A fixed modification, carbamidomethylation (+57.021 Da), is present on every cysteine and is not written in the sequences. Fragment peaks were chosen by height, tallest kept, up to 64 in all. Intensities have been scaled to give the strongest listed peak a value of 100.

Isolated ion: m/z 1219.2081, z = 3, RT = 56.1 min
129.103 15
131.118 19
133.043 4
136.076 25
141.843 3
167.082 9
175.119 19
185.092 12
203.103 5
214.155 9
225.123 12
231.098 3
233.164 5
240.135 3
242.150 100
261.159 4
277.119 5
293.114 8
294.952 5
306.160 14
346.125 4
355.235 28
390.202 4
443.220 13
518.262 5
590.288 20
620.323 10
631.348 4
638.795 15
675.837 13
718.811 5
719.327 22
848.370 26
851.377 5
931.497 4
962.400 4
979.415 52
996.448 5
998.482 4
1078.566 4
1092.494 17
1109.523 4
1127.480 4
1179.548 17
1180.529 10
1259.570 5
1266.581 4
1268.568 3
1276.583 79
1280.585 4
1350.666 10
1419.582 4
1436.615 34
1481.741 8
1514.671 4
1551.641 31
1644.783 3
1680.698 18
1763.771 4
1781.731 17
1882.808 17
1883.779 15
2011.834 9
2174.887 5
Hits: {"IQIFEKGDFSGQMYETTEDCPSIMEQ[+0.9840]FHMR": 0.99}
Mods: deamidation on Q26
Share of listed intensity explained: 80%
Bonds covered: 21 of 29
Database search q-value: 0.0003
Protein: Gamma-crystallin S (CRYGS, P22914)
Residues: 96-125
Protein's organism: Homo sapiens
Residues whose order the peaks leave open: I1-Q2, F4-E5, K6-D8, S10-Q12, E15-T16, P21-S22
Explained peaks: 133.043 = imm C(cam), 136.076 = imm Y, 167.082 = int. PS-H2O, 175.119 = y1, 185.092 = int. PS, 203.103 = int. TT, 214.155 = a2, 225.123 = b2-NH3, 231.098 = int. ET, 233.164 = int. IF-CO, 242.150 = b2, 261.159 = int. IF, 277.119 = int. FE, 293.114 = int. YE, 306.160 = y2, 346.125 = int. TED, 355.235 = b3, 390.202 = int. IFE, 443.220 = y3, 518.262 = int. QIFE, 590.288 = y4, 631.348 = b5, 638.795 = y10^2, 675.837 = b12^2, 718.811 = y11^2, 719.327 = y5, 848.370 = y6, 931.497 = b8, 979.415 = y7, 1078.566 = b9, 1092.494 = y8, 1276.583 = y10, 1350.666 = b12, 1419.582 = y11-NH3, 1436.615 = y11, 1551.641 = y12, 1644.783 = b14, 1680.698 = y13, 1781.731 = y14, 2011.834 = y16, 2174.887 = y17

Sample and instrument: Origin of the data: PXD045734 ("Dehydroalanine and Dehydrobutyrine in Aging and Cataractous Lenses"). Material from Homo sapiens was analysed. Sample conditions: material: lens fiber cells; extract: urea-insoluble fraction; lens region: inner nucleus. The peptides result from digestion with trypsin. Peptides were fragmented with HCD and the spectra were recorded on Q Exactive.